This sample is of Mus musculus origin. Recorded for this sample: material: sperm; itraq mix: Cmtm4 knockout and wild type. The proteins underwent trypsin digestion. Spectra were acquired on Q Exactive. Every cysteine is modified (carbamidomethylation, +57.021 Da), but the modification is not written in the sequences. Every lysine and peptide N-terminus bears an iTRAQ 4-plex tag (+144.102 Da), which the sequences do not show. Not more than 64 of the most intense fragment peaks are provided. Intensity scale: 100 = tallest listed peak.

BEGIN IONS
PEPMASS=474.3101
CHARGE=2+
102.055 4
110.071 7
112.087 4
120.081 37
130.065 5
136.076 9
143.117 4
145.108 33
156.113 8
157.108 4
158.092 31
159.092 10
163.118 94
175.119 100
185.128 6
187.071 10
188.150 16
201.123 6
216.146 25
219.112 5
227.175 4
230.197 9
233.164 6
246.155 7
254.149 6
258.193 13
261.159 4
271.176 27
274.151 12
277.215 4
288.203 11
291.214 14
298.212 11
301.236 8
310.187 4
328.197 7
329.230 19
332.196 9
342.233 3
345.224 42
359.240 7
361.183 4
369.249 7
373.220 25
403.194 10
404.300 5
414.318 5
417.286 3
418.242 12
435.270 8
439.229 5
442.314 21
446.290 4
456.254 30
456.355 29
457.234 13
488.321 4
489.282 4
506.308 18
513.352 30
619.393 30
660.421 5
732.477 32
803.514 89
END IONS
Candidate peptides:
1. AILAFLR | very high
Modified residues: only the fixed ones
Chemical formula: C43[13C]3H78N11[15N]O9
Backbone bonds with an ion: 6 of 6
From protein: Family with sequence similarity 186, member A (Fam186a, K3W4Q5)
Position in protein: 566-572
Species: Mus musculus
Observed mass: 946.606 Da
Peak identities: 175.119 (y1 +R) | 288.203 (y2 +L) | 435.270 (y3 +F) | 506.308 (y4 +A) | 619.393 (y5 +L) | 732.477 (y6 +I) | 216.146 (b1 +A) | 329.230 (b2 +I) | 442.314 (b3 +L) | 513.352 (b4 +A) | 660.421 (b5 +F) | 157.108 (y1-H2O) | 158.092 (y1-NH3) | 271.176 (y2-NH3) | 418.242 (y3-NH3) | 489.282 (y4-NH3) | 188.150 (a1) | 301.236 (a2) | 414.318 (a3) | 185.128 (internal-LA) | 219.112 (internal-AF) | 227.175 (internal-IL) | 233.164 (internal-FL-CO) | 261.159 (internal-FL) | 298.212 (internal-ILA) | 332.196 (internal-LAF) | 112.087 (imm. R-NH3) | 120.081 (imm. F) | 145.108 (intact tag)